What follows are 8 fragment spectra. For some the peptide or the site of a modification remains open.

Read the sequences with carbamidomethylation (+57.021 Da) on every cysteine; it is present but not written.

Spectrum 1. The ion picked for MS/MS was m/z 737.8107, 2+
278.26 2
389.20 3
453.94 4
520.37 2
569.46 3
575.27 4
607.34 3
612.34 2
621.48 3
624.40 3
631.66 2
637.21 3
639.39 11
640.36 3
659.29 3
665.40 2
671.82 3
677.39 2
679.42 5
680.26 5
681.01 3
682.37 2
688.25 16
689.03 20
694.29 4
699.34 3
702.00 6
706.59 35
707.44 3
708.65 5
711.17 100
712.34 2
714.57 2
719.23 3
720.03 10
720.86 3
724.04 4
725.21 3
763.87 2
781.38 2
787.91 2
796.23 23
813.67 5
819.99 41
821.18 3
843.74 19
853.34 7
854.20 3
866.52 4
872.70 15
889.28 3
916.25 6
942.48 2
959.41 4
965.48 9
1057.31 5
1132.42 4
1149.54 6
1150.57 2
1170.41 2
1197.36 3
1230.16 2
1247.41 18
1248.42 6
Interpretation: NIDS[+79.9663]PSSSSLEMK 90%
Formula: C56H96N15O27PS; Calculated monoisotopic mass: 1473.6058 Da; Neutral mass: 1473.607 Da
Fragment assignments:
278.26 2 y2
389.20 3 y3-H2O
453.94 4 none
520.37 2 y4
569.46 3 none
575.27 4 y11-H3PO4²⁺
607.34 3 y5
612.34 2 none
621.48 3 none
624.40 3 none
631.66 2 none
637.21 3 none
639.39 11 none
640.36 3 none
659.29 3 none
665.40 2 none
671.82 3 none
677.39 2 none
679.42 5 none
680.26 5 none
681.01 3 none
682.37 2 none
688.25 16 none
689.03 20 p-H3PO4²⁺
694.29 4 none
699.34 3 none
702.00 6 none
706.59 35 none
707.44 3 none
708.65 5 none
711.17 100 none
712.34 2 none
714.57 2 none
719.23 3 none
720.03 10 none
720.86 3 none
724.04 4 none
725.21 3 none
763.87 2 none
781.38 2 none
787.91 2 none
796.23 23 none
813.67 5 none
819.99 41 none
821.18 3 none
843.74 19 none
853.34 7 none
854.20 3 none
866.52 4 none
872.70 15 none
889.28 3 none
916.25 6 none
942.48 2 none
959.41 4 none
965.48 9 y9
1057.31 5 none
1132.42 4 y10
1149.54 6 y11-H3PO4
1150.57 2 y11-H3PO4 iso1
1170.41 2 none
1197.36 3 b11
1230.16 2 none
1247.41 18 y11
1248.42 6 y11 iso1

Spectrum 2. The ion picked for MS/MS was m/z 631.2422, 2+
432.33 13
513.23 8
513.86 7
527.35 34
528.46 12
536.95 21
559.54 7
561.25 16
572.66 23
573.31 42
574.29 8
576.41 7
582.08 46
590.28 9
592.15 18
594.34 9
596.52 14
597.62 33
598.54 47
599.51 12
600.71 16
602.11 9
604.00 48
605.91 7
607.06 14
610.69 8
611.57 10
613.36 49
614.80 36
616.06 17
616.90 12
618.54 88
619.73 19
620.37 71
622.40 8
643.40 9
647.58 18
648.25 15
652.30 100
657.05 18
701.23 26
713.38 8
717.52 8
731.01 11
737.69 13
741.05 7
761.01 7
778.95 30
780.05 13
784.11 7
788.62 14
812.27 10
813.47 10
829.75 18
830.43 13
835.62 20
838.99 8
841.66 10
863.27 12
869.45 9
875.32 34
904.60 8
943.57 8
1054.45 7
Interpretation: [+42.0106]-M[+15.9949]ELESTS[+79.9663]NGR 85%; alternatively [+42.0106]-M[+15.9949]ELEST[+79.9663]SNGR 10%
The fragments leave the site open.
Formula: C45H77N14O24PS; Calculated monoisotopic mass: 1260.4693 Da; Neutral mass: 1260.470 Da
Fragment assignments (best match):
432.33 13 b3
513.23 8 y4
513.86 7 none
527.35 34 none
528.46 12 none
536.95 21 y9²⁺
559.54 7 none
561.25 16 b4
572.66 23 none
573.31 42 none
574.29 8 none
576.41 7 none
582.08 46 p-H3PO4²⁺
590.28 9 none
592.15 18 none
594.34 9 none
596.52 14 none
597.62 33 none
598.54 47 none
599.51 12 none
600.71 16 none
602.11 9 none
604.00 48 none
605.91 7 none
607.06 14 none
610.69 8 none
611.57 10 none
613.36 49 none
614.80 36 none
616.06 17 none
616.90 12 none
618.54 88 none
619.73 19 none
620.37 71 none
622.40 8 p-H2O²⁺
643.40 9 none
647.58 18 none
648.25 15 b5
652.30 100 none
657.05 18 none
701.23 26 y6
713.38 8 none
717.52 8 none
731.01 11 none
737.69 13 none
741.05 7 none
761.01 7 none
778.95 30 none
780.05 13 none
784.11 7 none
788.62 14 none
812.27 10 y7-H2O
813.47 10 none
829.75 18 none
830.43 13 y7
835.62 20 none
838.99 8 none
841.66 10 none
863.27 12 none
869.45 9 none
875.32 34 none
904.60 8 none
943.57 8 y8
1054.45 7 y9-H2O

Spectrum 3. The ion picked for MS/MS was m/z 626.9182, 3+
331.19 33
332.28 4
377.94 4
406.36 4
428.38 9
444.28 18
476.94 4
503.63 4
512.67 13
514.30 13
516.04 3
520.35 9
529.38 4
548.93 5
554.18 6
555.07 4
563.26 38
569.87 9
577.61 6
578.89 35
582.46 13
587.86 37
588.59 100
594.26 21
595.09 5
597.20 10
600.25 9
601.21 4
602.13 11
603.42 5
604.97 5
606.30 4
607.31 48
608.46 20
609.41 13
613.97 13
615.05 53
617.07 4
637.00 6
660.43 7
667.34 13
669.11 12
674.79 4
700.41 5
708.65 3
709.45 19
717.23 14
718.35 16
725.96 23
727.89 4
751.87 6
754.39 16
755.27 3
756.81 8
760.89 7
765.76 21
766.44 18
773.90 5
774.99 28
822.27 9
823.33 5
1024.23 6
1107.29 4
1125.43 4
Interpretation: S[+79.9663]EHADSDSDTFYIPSK 55%; alternatively SEHADS[+79.9663]DSDTFYIPSK 30%; alternatively SEHADSDS[+79.9663]DTFYIPSK 10%
The fragments leave the site open.
Neutral mass: 1877.733 Da
Fragment assignments (best match):
331.19 33 y3
332.28 4 none
377.94 4 none
406.36 4 b8-H3PO4²⁺
428.38 9 y7²⁺
444.28 18 y4
476.94 4 none
503.63 4 none
512.67 13 b9²⁺
514.30 13 b10-H3PO4²⁺
516.04 3 none
520.35 9 y9-H2O²⁺
529.38 4 y9²⁺
548.93 5 none
554.18 6 none
555.07 4 none
563.26 38 b10²⁺
569.87 9 none
577.61 6 none
578.89 35 none
582.46 13 none
587.86 37 b11-H3PO4²⁺
588.59 100 none
594.26 21 p-H3PO4³⁺
595.09 5 none
597.20 10 none
600.25 9 none
601.21 4 none
602.13 11 b5-H2O
603.42 5 none
604.97 5 none
606.30 4 none
607.31 48 y5
608.46 20 y5 iso1
609.41 13 none
613.97 13 none
615.05 53 none
617.07 4 none
637.00 6 none
660.43 7 none
667.34 13 none
669.11 12 b12-H3PO4²⁺
674.79 4 none
700.41 5 none
708.65 3 none
709.45 19 b12-H2O²⁺
717.23 14 none
718.35 16 b12²⁺
725.96 23 b13-H3PO4²⁺
727.89 4 none
751.87 6 none
754.39 16 y6
755.27 3 y6 iso1
756.81 8 none
760.89 7 none
765.76 21 b13-H2O²⁺
766.44 18 none
773.90 5 none
774.99 28 b13²⁺
822.27 9 b7
823.33 5 none
1024.23 6 b9
1107.29 4 b10-H2O
1125.43 4 b10

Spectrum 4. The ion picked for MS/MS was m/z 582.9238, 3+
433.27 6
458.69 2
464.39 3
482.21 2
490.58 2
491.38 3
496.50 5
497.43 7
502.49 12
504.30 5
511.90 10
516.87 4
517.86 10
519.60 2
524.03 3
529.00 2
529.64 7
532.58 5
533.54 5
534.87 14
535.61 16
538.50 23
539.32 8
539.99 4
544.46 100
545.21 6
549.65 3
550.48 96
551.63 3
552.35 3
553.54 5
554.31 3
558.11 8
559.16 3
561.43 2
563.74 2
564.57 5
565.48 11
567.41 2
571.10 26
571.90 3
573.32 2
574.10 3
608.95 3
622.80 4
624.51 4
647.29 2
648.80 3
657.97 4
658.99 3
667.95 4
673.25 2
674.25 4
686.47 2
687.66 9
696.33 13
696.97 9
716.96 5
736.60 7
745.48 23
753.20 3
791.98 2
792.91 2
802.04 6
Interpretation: GSLGSTS[+79.9663]HRS[+79.9663]LAGAASK 85%; alternatively GSLGST[+79.9663]SHRS[+79.9663]LAGAASK 10%
The fragments leave the site open.
Formula: C64H113N23O30P2; Calculated monoisotopic mass: 1745.7499 Da; Protein's organism: Arabidopsis thaliana; Neutral mass: 1745.750 Da
Fragment assignments (best match):
433.27 6 none
458.69 2 none
464.39 3 none
482.21 2 none
490.58 2 none
491.38 3 none
496.50 5 none
497.43 7 none
502.49 12 none
504.30 5 y6
511.90 10 none
516.87 4 none
517.86 10 none
519.60 2 none
524.03 3 none
529.00 2 none
529.64 7 none
532.58 5 none
533.54 5 none
534.87 14 none
535.61 16 none
538.50 23 none
539.32 8 none
539.99 4 none
544.46 100 none
545.21 6 none
549.65 3 none
550.48 96 p-H3PO4³⁺
551.63 3 none
552.35 3 none
553.54 5 none
554.31 3 none
558.11 8 none
559.16 3 none
561.43 2 none
563.74 2 none
564.57 5 none
565.48 11 none
567.41 2 none
571.10 26 none
571.90 3 none
573.32 2 none
574.10 3 none
608.95 3 none
622.80 4 none
624.51 4 none
647.29 2 none
648.80 3 none
657.97 4 none
658.99 3 none
667.95 4 none
673.25 2 none
674.25 4 none
686.47 2 none
687.66 9 none
696.33 13 y14-H3PO4²⁺
696.97 9 none
716.96 5 none
736.60 7 none
745.48 23 y14²⁺
753.20 3 none
791.98 2 none
792.91 2 none
802.04 6 none

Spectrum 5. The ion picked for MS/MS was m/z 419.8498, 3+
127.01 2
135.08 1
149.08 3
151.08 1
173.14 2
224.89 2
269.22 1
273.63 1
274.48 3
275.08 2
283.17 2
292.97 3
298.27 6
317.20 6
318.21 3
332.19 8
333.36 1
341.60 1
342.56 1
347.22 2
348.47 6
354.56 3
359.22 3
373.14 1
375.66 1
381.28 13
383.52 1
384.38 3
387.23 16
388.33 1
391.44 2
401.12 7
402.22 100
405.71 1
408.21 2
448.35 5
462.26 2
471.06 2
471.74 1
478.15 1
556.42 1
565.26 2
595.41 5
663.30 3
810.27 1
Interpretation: KS[+79.9663]S[+79.9663]LSFMGIK 90%; alternatively KS[+79.9663]SLS[+79.9663]FMGIK 5%
The fragments leave the site open.
Formula: C49H86N12O20P2S; Calculated monoisotopic mass: 1256.5277 Da; Neutral mass: 1256.528 Da
Fragment assignments (best match):
127.01 2 none
135.08 1 none
149.08 3 none
151.08 1 none
173.14 2 none
224.89 2 y4²⁺
269.22 1 none
273.63 1 none
274.48 3 none
275.08 2 none
283.17 2 none
292.97 3 none
298.27 6 y5²⁺
317.20 6 y3
318.21 3 none
332.19 8 b5²⁺
333.36 1 none
341.60 1 none
342.56 1 none
347.22 2 none
348.47 6 none
354.56 3 none
359.22 3 none
373.14 1 none
375.66 1 none
381.28 13 none
383.52 1 none
384.38 3 none
387.23 16 p-H3PO4³⁺
388.33 1 none
391.44 2 none
401.12 7 none
402.22 100 none
405.71 1 none
408.21 2 none
448.35 5 y4
462.26 2 b7-H2O²⁺
471.06 2 none
471.74 1 none
478.15 1 none
556.42 1 none
565.26 2 b5-H3PO4
595.41 5 y5
663.30 3 b5
810.27 1 none

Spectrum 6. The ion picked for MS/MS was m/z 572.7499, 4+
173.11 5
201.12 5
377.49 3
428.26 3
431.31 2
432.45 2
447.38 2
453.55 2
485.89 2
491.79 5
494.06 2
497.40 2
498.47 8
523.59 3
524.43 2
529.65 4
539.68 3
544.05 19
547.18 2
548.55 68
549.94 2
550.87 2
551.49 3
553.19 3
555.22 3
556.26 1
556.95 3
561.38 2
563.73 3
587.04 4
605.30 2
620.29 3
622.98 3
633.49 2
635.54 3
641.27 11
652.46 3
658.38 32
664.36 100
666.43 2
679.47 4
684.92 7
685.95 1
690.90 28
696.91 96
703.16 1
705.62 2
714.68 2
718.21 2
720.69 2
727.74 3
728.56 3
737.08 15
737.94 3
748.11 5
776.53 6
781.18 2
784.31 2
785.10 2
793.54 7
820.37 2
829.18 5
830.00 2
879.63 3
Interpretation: SLS[+79.9663]YTAIDLDHHHGDDHFK 75%; alternatively S[+79.9663]LSYTAIDLDHHHGDDHFK 10%; alternatively SLSY[+79.9663]TAIDLDHHHGDDHFK 10%; alternatively SLSYT[+79.9663]AIDLDHHHGDDHFK 5%
The fragments leave the site open.
Neutral mass: 2286.970 Da
Fragment assignments (best match):
173.11 5 a2
201.12 5 b2
377.49 3 none
428.26 3 none
431.31 2 y3
432.45 2 none
447.38 2 none
453.55 2 none
485.89 2 none
491.79 5 none
494.06 2 none
497.40 2 none
498.47 8 none
523.59 3 none
524.43 2 none
529.65 4 none
539.68 3 none
544.05 19 none
547.18 2 none
548.55 68 p-H3PO4⁴⁺
549.94 2 none
550.87 2 none
551.49 3 none
553.19 3 none
555.22 3 none
556.26 1 none
556.95 3 none
561.38 2 none
563.73 3 none
587.04 4 none
605.30 2 b6-H3PO4
620.29 3 none
622.98 3 y10²⁺
633.49 2 none
635.54 3 none
641.27 11 y16³⁺
652.46 3 none
658.38 32 none
664.36 100 y17-H3PO4³⁺
666.43 2 none
679.47 4 y11²⁺
684.92 7 none
685.95 1 none
690.90 28 y17-H2O³⁺
696.91 96 y17³⁺
703.16 1 none
705.62 2 none
714.68 2 none
718.21 2 none
720.69 2 none
727.74 3 none
728.56 3 none
737.08 15 y12²⁺ or b13-H3PO4²⁺
737.94 3 none
748.11 5 none
776.53 6 none
781.18 2 none
784.31 2 none
785.10 2 none
793.54 7 y13²⁺
820.37 2 none
829.18 5 none
830.00 2 none
879.63 3 y15²⁺

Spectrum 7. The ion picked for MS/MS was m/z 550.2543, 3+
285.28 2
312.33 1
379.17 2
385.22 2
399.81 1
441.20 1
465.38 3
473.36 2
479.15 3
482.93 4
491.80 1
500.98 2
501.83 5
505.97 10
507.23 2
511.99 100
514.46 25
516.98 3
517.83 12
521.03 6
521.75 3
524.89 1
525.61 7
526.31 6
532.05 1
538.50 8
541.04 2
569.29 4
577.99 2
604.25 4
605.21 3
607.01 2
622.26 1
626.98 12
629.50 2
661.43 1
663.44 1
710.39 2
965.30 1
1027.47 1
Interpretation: QTS[+79.9663]PKPPPS[+79.9663]PSPLR 98%
Formula: C66H111N19O26P2; Calculated monoisotopic mass: 1647.7423 Da; Protein's organism: Arabidopsis thaliana; Neutral mass: 1647.741 Da
Fragment assignments:
285.28 2 y5²⁺
312.33 1 none
379.17 2 b3-H2O
385.22 2 y3
399.81 1 none
441.20 1 none
465.38 3 y9-H3PO4²⁺
473.36 2 none
479.15 3 none
482.93 4 none
491.80 1 none
500.98 2 none
501.83 5 none
505.97 10 none
507.23 2 none
511.99 100 none
514.46 25 y9²⁺
516.98 3 none
517.83 12 p-H3PO4³⁺
521.03 6 none
521.75 3 none
524.89 1 none
525.61 7 none
526.31 6 none
532.05 1 none
538.50 8 none
541.04 2 none
569.29 4 y5
577.99 2 none
604.25 4 b5-H2O
605.21 3 none
607.01 2 none
622.26 1 none
626.98 12 y11²⁺
629.50 2 none
661.43 1 none
663.44 1 none
710.39 2 none
965.30 1 none
1027.47 1 y9

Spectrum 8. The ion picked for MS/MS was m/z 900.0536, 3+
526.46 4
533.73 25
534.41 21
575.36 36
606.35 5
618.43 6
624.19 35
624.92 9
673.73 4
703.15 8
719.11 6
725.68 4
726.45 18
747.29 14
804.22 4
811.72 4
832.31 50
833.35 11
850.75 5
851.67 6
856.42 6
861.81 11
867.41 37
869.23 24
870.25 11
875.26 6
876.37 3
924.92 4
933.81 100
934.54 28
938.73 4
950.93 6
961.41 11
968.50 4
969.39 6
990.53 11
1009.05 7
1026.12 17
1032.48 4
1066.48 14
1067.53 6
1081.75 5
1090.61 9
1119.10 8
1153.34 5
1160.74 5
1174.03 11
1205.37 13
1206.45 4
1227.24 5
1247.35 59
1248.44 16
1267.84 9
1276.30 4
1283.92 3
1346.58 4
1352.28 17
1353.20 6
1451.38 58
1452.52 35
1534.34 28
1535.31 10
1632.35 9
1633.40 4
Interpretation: FEELEAIEDEFVT[+79.9663]PPSS[+79.9663]PTSSVK 70%; alternatively FEELEAIEDEFVT[+79.9663]PPS[+79.9663]SPTSSVK 20%
The fragments leave the site open.
Neutral mass: 2697.139 Da
Fragment assignments (best match):
526.46 4 none
533.73 25 y10²⁺
534.41 21 none
575.36 36 y11-H3PO4²⁺
606.35 5 none
618.43 6 none
624.19 35 y11²⁺
624.92 9 none
673.73 4 y12²⁺
703.15 8 none
719.11 6 b6
725.68 4 none
726.45 18 b12²⁺
747.29 14 y13²⁺
804.22 4 none
811.72 4 y14²⁺
832.31 50 b7
833.35 11 b7 iso1
850.75 5 none
851.67 6 none
856.42 6 b14-H2O²⁺
861.81 11 none
867.41 37 p-H3PO4³⁺
869.23 24 y15²⁺
870.25 11 none
875.26 6 none
876.37 3 none
924.92 4 y16-H2O²⁺
933.81 100 y16²⁺
934.54 28 none
938.73 4 none
950.93 6 none
961.41 11 b8
968.50 4 y10-H3PO4
969.39 6 y9
990.53 11 y17²⁺
1009.05 7 none
1026.12 17 y18²⁺
1032.48 4 none
1066.48 14 y10
1067.53 6 y10 iso1
1081.75 5 none
1090.61 9 y19²⁺
1119.10 8 none
1153.34 5 none
1160.74 5 none
1174.03 11 none
1205.37 13 b10
1206.45 4 b10 iso1
1227.24 5 none
1247.35 59 y11
1248.44 16 y11 iso1
1267.84 9 none
1276.30 4 none
1283.92 3 none
1346.58 4 y12
1352.28 17 b11
1353.20 6 b11 iso1
1451.38 58 b12
1452.52 35 b12 iso1
1534.34 28 none
1535.31 10 none
1632.35 9 b13
1633.40 4 b13 iso1

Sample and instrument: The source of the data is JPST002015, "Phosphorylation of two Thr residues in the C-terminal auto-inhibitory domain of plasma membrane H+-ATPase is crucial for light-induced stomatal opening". The analysed material came from Arabidopsis thaliana. The study asks how blue light activates the plasma membrane H+-ATPase in Arabidopsis guard cells. Guard cell protoplasts pre-illuminated with red light were given a blue light pulse and sampled before and at timepoints after the pulse for phosphoproteome analysis. Site-directed mutants of AHA1 phosphosites were used to test function. Digest: trypsin. Spectrometer: LTQ Orbitrap. MS2 resolution: low (0.5 m/z tolerance).